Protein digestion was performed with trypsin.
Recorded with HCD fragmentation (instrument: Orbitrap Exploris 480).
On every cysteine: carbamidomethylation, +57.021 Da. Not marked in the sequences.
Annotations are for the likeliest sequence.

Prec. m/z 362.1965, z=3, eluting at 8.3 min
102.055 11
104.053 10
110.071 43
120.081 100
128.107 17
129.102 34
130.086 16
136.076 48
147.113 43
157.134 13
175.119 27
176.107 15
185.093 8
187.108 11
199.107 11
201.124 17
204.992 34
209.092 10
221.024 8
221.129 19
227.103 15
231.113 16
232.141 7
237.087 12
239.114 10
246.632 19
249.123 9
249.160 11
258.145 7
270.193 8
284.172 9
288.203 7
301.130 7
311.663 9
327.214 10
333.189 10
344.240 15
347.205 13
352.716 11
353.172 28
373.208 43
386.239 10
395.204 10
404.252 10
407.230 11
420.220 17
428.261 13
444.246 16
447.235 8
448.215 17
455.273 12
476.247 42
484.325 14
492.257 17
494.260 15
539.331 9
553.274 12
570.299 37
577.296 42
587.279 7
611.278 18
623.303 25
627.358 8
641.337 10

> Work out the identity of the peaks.
147.11 -> y1, 373.21 -> y3, 187.11 -> y3²⁺, 444.25 -> y4, 258.15 -> y5²⁺, 270.19 -> b2, 327.21 -> b3, 455.27 -> b4, 570.30 -> b5, 641.34 -> b6, 129.10 -> y1-H2O, 130.09 -> y1-NH3, 553.27 -> b5-NH3, 102.06 -> imm E

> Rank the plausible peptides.
#1 RLGQDAAPEK (very strong, 99%)

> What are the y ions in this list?
y1, y3, y4 and y5.

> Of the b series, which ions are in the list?
b2, b3, b4, b5 and b6.

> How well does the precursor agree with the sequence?
The m/z should be 362.1964 in theory, so the error is +0.4 ppm.